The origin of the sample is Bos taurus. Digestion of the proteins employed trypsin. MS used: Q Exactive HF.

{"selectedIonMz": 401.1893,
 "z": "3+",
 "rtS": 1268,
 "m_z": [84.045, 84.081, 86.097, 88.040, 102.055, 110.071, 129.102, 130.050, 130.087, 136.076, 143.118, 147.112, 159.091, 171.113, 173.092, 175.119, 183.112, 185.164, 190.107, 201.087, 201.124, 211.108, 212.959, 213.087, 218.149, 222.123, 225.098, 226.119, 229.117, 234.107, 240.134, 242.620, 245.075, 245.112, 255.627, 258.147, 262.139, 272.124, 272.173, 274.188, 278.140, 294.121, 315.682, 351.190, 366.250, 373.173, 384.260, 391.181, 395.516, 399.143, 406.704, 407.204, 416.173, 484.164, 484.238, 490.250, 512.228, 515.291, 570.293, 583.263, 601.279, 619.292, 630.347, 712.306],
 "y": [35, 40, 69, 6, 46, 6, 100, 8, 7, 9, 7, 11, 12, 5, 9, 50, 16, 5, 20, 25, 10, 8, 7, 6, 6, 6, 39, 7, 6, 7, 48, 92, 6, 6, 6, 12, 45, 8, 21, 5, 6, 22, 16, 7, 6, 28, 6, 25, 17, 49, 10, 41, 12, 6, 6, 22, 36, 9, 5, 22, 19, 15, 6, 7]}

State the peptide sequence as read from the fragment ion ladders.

The precursor m/z of 401.1893 at charge 3+ translates to a neutral mass of 1200.546 Da.

From the C-terminus, the y series, with water plus one proton (19.018) as its origin:
y2 262.139: +243.121 = maybe D + K, or R + S; order not shown
y3 391.181: +129.042 = E
y4 490.250: +99.069 = V
y5 619.292: +129.042 = E
Mass difference, last y ion to MH+: 582.26 = an open gap

For the b series, read from the N-terminus and start from a proton (1.007):
b2 225.098: +224.091 = maybe H + S; order not shown
b3 399.143: +174.045 = C(+71.04)
b4 512.228: +113.085 = L/I
b5 583.263: +71.035 = A
b6 712.306: +129.043 = E

So far the sequence reads [224.091]C(pam)LAEVE[243.121], with masses in place of the unread parts. Read L as L or I.

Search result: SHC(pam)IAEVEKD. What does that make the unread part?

224.091 = SH (calculated 224.091)
243.121 = KD (calculated 243.122)
Whole peptide: calculated 1200.544 Da, measured 1200.546.

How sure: 0.99
Fragment matches: 262.139 -> y2; 391.181 -> y3; 490.250 -> y4; 619.292 -> y5; 225.098 -> b2; 399.143 -> b3; 512.228 -> b4; 583.263 -> b5; 712.306 -> b6; 245.112 -> y2-NH3; 373.173 -> y3-H2O; 601.279 -> y5-H2O; 395.516 -> precursor-NH3^3+; 84.045 -> E-H2O immonium; 84.081 -> K-NH3 immonium; 86.097 -> L/I immonium; 88.040 -> D immonium; 102.055 -> E immonium; 110.071 -> H immonium